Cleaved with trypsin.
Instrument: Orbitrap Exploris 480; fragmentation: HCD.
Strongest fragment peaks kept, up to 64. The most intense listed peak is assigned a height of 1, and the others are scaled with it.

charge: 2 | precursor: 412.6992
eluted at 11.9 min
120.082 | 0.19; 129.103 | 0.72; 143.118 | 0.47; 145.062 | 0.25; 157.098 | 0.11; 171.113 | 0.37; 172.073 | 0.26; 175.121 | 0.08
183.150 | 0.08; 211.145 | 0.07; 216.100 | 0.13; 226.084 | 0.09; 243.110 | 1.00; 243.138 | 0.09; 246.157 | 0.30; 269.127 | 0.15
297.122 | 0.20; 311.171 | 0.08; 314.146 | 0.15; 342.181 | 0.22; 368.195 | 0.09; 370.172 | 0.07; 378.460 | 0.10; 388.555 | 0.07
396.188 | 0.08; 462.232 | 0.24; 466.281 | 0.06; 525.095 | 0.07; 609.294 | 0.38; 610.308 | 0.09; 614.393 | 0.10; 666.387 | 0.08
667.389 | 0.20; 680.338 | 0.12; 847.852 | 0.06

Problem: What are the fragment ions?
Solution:
175.121	y1
246.157	y2
462.232	y4
609.294	y5
680.338	y6
145.062	b2
216.100	b3
120.082	imm(F)

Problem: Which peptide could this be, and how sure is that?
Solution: SGAFTDAR (very strong)

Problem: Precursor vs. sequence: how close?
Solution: Theory gives m/z 412.6985; the error is then +1.7 ppm.

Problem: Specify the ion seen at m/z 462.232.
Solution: mz=462.232; ion=y4; description=the last 4 residues (TDAR), charge 1+

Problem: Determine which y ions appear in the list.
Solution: y1, y2, y4, y5 and y6.